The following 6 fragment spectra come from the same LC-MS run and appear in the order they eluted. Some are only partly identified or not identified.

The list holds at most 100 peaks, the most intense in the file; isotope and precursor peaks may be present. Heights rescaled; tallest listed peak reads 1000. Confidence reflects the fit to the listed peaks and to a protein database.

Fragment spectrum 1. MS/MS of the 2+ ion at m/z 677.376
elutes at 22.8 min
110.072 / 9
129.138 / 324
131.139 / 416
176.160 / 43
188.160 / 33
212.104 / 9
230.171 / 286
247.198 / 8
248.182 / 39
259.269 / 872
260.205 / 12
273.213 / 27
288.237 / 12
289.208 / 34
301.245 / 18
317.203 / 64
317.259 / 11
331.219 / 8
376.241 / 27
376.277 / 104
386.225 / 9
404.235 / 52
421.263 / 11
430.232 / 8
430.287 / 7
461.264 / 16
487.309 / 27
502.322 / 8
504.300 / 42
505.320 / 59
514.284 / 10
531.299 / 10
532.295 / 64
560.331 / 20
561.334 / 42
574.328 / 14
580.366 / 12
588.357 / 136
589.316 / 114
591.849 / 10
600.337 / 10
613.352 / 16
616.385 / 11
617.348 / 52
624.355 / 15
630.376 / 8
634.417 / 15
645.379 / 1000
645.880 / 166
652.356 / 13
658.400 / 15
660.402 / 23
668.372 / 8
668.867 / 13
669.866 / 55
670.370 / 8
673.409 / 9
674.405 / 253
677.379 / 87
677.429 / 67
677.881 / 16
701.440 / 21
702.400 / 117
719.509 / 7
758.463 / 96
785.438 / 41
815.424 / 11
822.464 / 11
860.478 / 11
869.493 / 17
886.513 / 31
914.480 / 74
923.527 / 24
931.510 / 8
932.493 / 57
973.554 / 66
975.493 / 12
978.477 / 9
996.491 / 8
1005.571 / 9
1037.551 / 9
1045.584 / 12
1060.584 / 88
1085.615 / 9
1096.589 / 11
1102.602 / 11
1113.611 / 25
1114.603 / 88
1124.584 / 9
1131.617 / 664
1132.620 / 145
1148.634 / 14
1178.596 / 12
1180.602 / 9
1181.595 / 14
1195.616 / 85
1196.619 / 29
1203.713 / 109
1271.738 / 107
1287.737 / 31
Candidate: [+229.1629]-SSQGIM[+15.9949]EK[+229.1629] (confidence 90%)
Specificity: one end was not made by the enzyme
Ions assigned:
129.138  reporter ion
131.139  reporter ion
230.171  tag ion
289.208  a1
317.203  b1
376.241  a2
376.277  y1
386.225  b2-H2O
404.235  b2
487.309  y2-H2O
504.300  a3
505.320  y2
514.284  b3-H2O
532.295  b3
588.357  y3-CH4SO
589.316  b4
645.379  p-CH4SO^2+
645.880  p-CH4SO^2+ iso1
652.356  y3
668.372  p-H2O^2+
668.867  p-NH3^2+
674.405  a5
677.379  p^2+
677.881  p^2+ iso1
701.440  y4-CH4SO
702.400  b5
758.463  y5-CH4SO
785.438  b6-CH4SO
822.464  y5
914.480  b7-CH4SO
973.554  y7-CH4SO
978.477  b7
1037.551  y7

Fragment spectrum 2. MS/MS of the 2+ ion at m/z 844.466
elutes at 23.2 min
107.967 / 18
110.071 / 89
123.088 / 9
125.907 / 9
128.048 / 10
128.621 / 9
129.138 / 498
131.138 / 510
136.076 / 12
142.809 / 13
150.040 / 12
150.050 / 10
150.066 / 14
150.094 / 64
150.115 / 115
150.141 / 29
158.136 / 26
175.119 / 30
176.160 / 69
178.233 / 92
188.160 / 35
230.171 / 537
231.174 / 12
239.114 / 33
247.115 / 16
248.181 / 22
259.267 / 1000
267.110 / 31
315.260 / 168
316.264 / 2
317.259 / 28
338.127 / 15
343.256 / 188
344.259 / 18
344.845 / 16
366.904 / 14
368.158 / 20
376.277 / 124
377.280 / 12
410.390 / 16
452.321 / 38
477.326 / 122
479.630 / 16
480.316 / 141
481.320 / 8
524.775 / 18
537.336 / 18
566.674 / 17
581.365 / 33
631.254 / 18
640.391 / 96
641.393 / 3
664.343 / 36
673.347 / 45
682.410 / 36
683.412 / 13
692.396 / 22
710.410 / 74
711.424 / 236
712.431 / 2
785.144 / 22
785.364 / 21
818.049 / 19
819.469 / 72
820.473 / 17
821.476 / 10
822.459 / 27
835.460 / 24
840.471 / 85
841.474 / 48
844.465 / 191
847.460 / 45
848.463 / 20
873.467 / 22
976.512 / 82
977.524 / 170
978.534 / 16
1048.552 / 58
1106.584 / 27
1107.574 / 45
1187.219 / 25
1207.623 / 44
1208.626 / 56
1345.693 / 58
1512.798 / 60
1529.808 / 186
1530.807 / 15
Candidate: [+229.1629]-IHTEHEAYTK[+229.1629] picked at isotope +1 (confidence 99%)
Ions assigned:
110.071  immonium H
129.138  reporter ion
131.138  reporter ion
136.076  immonium Y
230.171  tag ion
231.174  tag ion iso1
315.260  a1
316.264  a1 iso1
343.256  b1
344.259  b1 iso1
368.158  internal-HTE
376.277  y1
377.280  y1 iso1
452.321  a2
477.326  y2
480.316  b2
481.320  b2 iso1
581.365  b3
640.391  y3
641.393  y3 iso1
682.410  a4
683.412  a4 iso1
692.396  b4-H2O
710.410  b4
711.424  y4
712.431  y4 iso1
819.469  a5
820.473  a5 iso1
821.476  a5 iso2
822.459  y5-H2O
835.460  p-NH3^2+
840.471  y5
841.474  y5 iso1
847.460  b5
848.463  b5 iso1
976.512  b6
977.524  y6
978.534  y6 iso1
1207.623  y8
1208.626  y8 iso1

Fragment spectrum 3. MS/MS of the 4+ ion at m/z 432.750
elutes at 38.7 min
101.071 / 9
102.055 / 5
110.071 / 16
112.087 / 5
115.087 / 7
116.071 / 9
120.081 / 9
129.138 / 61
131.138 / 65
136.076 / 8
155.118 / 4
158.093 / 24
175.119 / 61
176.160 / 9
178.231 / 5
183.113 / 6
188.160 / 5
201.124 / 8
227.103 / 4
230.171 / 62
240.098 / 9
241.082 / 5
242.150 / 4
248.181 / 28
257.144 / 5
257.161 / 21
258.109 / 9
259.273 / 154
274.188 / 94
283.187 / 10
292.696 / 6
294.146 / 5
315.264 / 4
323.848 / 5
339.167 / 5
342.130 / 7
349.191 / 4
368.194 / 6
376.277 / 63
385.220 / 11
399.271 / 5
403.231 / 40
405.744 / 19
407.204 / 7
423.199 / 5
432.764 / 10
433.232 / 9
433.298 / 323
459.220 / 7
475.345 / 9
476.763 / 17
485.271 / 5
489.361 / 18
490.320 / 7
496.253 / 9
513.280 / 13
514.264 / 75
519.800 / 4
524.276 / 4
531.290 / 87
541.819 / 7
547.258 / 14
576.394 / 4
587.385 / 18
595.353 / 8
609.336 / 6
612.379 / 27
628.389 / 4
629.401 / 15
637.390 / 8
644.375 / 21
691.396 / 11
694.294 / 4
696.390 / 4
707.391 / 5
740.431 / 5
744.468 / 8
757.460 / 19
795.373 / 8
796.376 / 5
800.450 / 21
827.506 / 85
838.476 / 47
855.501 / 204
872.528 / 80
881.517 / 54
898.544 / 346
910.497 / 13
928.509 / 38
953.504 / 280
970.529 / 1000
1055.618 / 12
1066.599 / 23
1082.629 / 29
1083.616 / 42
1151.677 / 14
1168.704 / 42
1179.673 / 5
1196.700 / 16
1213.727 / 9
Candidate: [+229.1629]-SRRPEDIIQEVR picked at isotope +1 (confidence 99%)
Ions assigned:
101.071  immonium Q
102.055  immonium E
112.087  immonium R-NH3
129.138  reporter ion
131.138  reporter ion
158.093  y1-NH3
175.119  y1
227.103  internal-PE
230.171  tag ion
240.098  internal-QE-H2O
242.150  internal-IQ
257.144  y4-H2O^2+
257.161  y2-NH3
258.109  internal-QE
274.188  y2
342.130  internal-PED
385.220  y3-H2O
403.231  y3
476.763  b6-H2O^2+
485.271  b10^3+
513.280  y4-H2O
514.264  y4-NH3
531.290  y4
612.379  b3-NH3
629.401  b3
644.375  y5
740.431  y6-NH3
757.460  y6
827.506  a5
838.476  b5-NH3
855.501  b5
953.504  b6-NH3
970.529  b6
1055.618  a7
1083.616  b7
1168.704  a8
1179.673  b8-NH3
1196.700  b8

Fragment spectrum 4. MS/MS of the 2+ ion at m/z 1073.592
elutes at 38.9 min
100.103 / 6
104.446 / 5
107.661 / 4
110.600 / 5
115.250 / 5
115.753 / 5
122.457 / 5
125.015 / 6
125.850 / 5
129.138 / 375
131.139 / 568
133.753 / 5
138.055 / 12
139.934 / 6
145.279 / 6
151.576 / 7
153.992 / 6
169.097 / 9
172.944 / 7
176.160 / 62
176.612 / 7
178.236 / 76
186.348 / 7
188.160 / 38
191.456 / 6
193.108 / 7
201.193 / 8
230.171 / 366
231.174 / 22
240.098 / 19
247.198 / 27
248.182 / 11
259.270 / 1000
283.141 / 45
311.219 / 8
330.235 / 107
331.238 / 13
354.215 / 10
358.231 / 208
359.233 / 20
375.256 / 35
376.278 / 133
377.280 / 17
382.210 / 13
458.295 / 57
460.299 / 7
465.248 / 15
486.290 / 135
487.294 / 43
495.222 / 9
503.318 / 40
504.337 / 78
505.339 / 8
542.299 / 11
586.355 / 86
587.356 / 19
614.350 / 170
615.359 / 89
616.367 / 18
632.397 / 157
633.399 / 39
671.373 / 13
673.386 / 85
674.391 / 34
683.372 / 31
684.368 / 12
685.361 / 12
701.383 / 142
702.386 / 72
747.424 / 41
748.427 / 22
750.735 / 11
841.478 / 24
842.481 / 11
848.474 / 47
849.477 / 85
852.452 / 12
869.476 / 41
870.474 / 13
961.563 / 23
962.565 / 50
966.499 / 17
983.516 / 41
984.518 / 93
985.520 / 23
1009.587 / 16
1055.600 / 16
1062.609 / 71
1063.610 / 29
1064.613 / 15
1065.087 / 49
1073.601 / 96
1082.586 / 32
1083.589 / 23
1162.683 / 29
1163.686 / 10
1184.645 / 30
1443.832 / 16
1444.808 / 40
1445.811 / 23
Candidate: [+229.1629]-QQQSPANVTLTDQQK[+229.1629] picked at isotope +2 (confidence 99%)
Ions assigned:
129.138  reporter ion
131.139  reporter ion
169.097  internal-PA
230.171  tag ion
231.174  tag ion iso1
283.141  internal-PAN
330.235  a1
331.238  a1 iso1
358.231  b1
359.233  b1 iso1
376.278  y1
377.280  y1 iso1
382.210  internal-PANV
458.295  a2
486.290  b2
487.294  b2 iso1
504.337  y2
505.339  y2 iso1
586.355  a3
587.356  a3 iso1
614.350  b3
632.397  y3
633.399  y3 iso1
673.386  a4
674.391  a4 iso1
683.372  b4-H2O
701.383  b4
702.386  b4 iso1
747.424  y4
748.427  y4 iso1
841.478  a6
842.481  a6 iso1
848.474  y5
849.477  y5 iso1
852.452  b6-NH3
869.476  b6
870.474  b6 iso1
961.563  y6
962.565  y6 iso1
966.499  b7-NH3
983.516  b7
984.518  b7 iso1
985.520  b7 iso2
1062.609  y7
1063.610  y7 iso1
1064.613  y7 iso2
1082.586  b8
1083.589  b8 iso1

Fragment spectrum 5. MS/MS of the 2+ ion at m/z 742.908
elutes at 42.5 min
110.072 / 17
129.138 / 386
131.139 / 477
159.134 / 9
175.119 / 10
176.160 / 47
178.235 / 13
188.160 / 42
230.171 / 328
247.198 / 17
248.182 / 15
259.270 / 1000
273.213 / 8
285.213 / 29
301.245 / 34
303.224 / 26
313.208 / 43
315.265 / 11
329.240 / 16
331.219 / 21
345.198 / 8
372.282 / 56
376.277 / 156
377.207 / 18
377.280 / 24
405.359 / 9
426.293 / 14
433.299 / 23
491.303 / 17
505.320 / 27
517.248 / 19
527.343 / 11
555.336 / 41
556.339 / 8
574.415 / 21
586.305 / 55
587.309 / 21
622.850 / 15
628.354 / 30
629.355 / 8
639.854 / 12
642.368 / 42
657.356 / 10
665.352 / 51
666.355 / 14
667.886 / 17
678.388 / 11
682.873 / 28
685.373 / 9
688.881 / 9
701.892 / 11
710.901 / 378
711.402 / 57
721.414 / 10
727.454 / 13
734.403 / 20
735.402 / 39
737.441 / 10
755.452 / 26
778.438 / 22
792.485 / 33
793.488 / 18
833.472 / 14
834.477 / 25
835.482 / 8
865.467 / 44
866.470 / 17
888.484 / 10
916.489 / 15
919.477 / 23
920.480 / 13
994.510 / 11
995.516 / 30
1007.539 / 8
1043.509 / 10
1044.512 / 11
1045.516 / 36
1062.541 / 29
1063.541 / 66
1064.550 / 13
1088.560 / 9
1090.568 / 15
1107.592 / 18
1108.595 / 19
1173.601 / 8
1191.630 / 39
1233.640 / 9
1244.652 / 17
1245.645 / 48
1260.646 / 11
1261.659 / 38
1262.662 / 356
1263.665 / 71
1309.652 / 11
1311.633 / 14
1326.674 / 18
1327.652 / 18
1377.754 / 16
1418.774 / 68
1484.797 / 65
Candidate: [+229.1629]-M[+15.9949]IESIC[+57.0215]EK[+229.1629] picked at isotope +1 (confidence 90%)
Ions assigned:
129.138  reporter ion
131.139  reporter ion
230.171  tag ion
376.277  y1
377.207  b1
377.280  y1 iso1
426.293  b2-CH4SO
505.320  y2
555.336  b3-CH4SO
556.339  b3-CH4SO iso1
642.368  b4-CH4SO
665.352  y3
666.355  y3 iso1
755.452  b5-CH4SO
778.438  y4
865.467  y5
866.470  y5 iso1
994.510  y6
995.516  y6 iso1
1090.568  y7-NH3
1107.592  y7
1108.595  y7 iso1

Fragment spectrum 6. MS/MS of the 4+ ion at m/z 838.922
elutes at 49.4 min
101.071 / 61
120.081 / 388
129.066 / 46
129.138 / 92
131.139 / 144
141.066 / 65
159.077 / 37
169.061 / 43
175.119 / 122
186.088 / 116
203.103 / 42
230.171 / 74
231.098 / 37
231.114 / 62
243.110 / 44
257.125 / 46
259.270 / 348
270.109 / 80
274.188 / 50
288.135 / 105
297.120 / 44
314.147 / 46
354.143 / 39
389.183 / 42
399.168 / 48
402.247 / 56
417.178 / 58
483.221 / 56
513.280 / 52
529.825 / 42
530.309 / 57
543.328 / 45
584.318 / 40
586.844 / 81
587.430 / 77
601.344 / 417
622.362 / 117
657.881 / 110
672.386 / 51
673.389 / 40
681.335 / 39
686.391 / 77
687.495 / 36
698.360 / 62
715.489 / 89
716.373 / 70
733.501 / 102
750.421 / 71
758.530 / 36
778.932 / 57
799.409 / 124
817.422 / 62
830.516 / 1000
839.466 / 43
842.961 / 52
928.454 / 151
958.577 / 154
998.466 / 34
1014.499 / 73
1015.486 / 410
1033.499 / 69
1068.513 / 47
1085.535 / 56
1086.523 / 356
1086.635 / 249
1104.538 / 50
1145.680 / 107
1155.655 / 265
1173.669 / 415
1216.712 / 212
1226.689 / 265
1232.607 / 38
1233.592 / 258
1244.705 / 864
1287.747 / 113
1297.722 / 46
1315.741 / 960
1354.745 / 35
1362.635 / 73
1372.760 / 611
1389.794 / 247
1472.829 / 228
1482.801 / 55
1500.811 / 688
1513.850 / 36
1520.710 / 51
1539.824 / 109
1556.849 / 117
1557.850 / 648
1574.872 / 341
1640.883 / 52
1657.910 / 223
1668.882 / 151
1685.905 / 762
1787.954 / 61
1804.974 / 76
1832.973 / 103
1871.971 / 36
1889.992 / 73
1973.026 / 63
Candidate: [+229.1629]-K[+229.1629]QNQQSAAGQGQ[-17.0265]FGTEFASETDAQQVR (confidence 55%)
Ions assigned:
101.071  immonium Q
120.081  immonium F
129.138  reporter ion
131.139  reporter ion
175.119  y1
230.171  tag ion
243.110  internal-GQG
257.125  internal-AGQ
274.188  y2
297.120  internal-QGQ[-17.0265]
314.147  internal-AGQG
354.143  internal-GQGQ[-17.0265]
402.247  y3
417.178  internal-Q[-17.0265]FGT
513.280  y4-NH3
530.309  y4
543.328  b5^2+
584.318  y5-NH3
586.844  b6^2+
587.430  b1
601.344  y5
622.362  b7^2+
657.881  b8^2+
686.391  b9^2+
687.495  a2
698.360  y6-H2O
715.489  b2
716.373  y6
750.421  b10^2+
778.932  b11^2+
799.409  y7-H2O
817.422  y7
928.454  y8-H2O
1015.486  y9-H2O
1033.499  y9
1086.523  y10-H2O
1104.538  y10
1155.655  b6-NH3
1226.689  b7-NH3
1233.592  y11-H2O
1297.722  b8-NH3
1354.745  b9-NH3
1362.635  y12-H2O
1482.801  b10-NH3
1520.710  y14-H2O
1539.824  b11-NH3
1556.849  b11
1871.971  b14
1973.026  b15

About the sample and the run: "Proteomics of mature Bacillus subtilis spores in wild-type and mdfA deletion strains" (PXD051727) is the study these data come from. The sample derives from Bacillus subtilis PY79. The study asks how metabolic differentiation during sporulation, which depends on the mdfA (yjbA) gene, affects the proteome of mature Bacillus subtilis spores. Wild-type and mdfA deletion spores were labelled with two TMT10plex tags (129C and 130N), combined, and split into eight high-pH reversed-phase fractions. Protease for the digest: trypsin. Spectrometer: Orbitrap Fusion.